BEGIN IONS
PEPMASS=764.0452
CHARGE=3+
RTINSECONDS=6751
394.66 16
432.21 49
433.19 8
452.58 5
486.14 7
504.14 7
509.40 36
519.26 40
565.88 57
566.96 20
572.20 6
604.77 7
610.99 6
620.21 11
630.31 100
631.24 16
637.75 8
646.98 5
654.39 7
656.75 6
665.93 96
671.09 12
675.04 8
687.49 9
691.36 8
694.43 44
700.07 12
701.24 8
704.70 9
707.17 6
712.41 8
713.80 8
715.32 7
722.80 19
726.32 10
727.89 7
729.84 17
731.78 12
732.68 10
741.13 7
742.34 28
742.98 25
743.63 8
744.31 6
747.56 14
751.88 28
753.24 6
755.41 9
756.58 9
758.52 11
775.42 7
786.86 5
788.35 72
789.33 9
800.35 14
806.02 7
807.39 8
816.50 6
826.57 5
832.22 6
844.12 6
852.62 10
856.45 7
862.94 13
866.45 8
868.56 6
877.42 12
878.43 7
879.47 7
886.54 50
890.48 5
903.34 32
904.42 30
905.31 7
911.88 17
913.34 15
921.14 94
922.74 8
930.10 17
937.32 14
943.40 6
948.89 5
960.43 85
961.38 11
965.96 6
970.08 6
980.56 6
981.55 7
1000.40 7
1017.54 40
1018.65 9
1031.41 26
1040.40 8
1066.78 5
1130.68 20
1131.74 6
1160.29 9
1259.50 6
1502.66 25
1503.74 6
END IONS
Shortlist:
#1 (+229.16)-FDSPDLLLEAGDPATSPC(+57.02)R: 0.99
Calculated monoisotopic mass: 2289.1150 Da | Matched intensity: 64% | Bonds covered: 11 of 18 | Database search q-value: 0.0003 | Protein match: F-box/WD repeat-containing protein 5 (FBXW5, Q969U6) | Taxon: Homo sapiens | Measured neutral mass: 2289.114 Da
Annotation:
432.21,y3
519.26,y4
620.21,y5
691.36,y6
788.35,y7
394.66,y7++
903.34,y8
960.43,y9
1031.41,y10
637.75,y12++
856.45,y16++
1017.54,b7
509.40,b7++
1130.68,b8
565.88,b8++
630.31,b9++
665.93,b10++
694.43,b11++
1502.66,b12
751.88,b12++
800.35,b13++
886.54,b15++
930.10,b16++
943.40,y9-NH3
742.98,b12-H2O++
877.42,b15-H2O++
921.14,b16-H2O++
433.19,y3 isotope
789.33,y7 isotope
961.38,y9 isotope
1018.65,b7 isotope
1131.74,b8 isotope
1503.74,b12 isotope

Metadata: The sample was prepared from Homo sapiens. Sample details: fraction: 18. Protease: trypsin. The peptide ions were fragmented by CID; the mass spectrometer was Orbitrap Fusion Lumos. MS2 resolution: low (0.5 m/z tolerance).